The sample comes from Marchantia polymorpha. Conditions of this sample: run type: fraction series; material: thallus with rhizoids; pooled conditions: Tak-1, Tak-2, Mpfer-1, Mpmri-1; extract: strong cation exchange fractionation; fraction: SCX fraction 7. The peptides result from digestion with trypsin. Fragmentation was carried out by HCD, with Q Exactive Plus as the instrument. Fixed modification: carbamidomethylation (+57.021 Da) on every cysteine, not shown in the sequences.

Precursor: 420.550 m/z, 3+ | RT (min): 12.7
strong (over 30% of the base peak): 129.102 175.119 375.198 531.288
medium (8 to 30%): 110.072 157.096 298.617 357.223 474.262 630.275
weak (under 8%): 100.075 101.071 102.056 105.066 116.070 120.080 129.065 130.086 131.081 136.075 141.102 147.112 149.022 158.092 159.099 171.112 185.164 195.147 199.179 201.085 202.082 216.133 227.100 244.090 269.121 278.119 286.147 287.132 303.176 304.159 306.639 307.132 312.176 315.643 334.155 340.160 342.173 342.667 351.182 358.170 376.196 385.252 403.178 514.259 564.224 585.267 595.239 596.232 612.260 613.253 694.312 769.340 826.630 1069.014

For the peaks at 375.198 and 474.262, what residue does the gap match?
The gap amounts to 99.064; the matching residue is valine (V) at residue mass 99.068.

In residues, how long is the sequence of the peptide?
12 residues long.

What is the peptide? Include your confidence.
SKDQNGVGVAER (98%)

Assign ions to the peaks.
531.29 = y5; 175.12 = y1; 129.10 = internal-GV-CO; 375.20 = y3; 630.28 = b6; 157.10 = internal-GV; 474.26 = y4; 613.25 = b6-NH3; 307.13 = b6-NH3++; 315.64 = b6++; 158.09 = y1-NH3; 358.17 = y3-NH3; 612.26 = b6-H2O; 216.13 = b2; 201.09 = internal-AE; 514.26 = y5-NH3; 287.13 = b5++; 286.15 = y2-H2O; 171.11 = internal-VA; 101.07 = immonium Q; 102.06 = immonium E; 304.16 = y2; 244.09 = internal-DQ; 769.34 = b8-NH3; 306.64 = b6-H2O++

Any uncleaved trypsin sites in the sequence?
n = 1; after K2.

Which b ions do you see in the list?
b2, b5 and b6.